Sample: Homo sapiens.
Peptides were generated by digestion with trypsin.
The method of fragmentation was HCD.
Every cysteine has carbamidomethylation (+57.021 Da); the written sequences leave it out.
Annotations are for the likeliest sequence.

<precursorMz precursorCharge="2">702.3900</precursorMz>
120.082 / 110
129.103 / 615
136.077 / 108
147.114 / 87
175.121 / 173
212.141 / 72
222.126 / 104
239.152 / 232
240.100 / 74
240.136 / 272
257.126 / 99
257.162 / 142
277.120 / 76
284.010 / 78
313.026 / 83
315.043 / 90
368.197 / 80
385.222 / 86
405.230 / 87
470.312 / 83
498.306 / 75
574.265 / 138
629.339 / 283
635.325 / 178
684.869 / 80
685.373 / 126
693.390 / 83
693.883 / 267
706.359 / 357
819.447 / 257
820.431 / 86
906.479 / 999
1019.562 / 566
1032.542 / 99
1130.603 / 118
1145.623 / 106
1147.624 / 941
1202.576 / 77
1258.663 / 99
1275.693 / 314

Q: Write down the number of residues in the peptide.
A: It has 12 residues.

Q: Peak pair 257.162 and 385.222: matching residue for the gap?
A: Observed difference: 128.060. Matching residue: glutamine (Q). Residue mass: 128.059.

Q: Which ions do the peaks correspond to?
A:
  175.121 y(1)
  405.230 y(3)
  635.325 y(5)
  706.359 y(6)
  819.447 y(7)
  906.479 y(8)
  1019.562 y(9)
  1147.624 y(10)
  1275.693 y(11)
  257.162 b(2)
  385.222 b(3)
  498.306 b(4)
  1130.603 b(10)
  1258.663 y(11)-NH3
  629.339 y(11)-H2O 2+
  239.152 b(2)-H2O
  240.136 b(2)-NH3
  368.197 b(3)-NH3
  470.312 a(4)
  693.390 p-H2O 2+
  693.883 p-NH3 2+
  257.126 int. QQ

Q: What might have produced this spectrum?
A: KQQISLATQ[Deamidated]MVR, probability 99%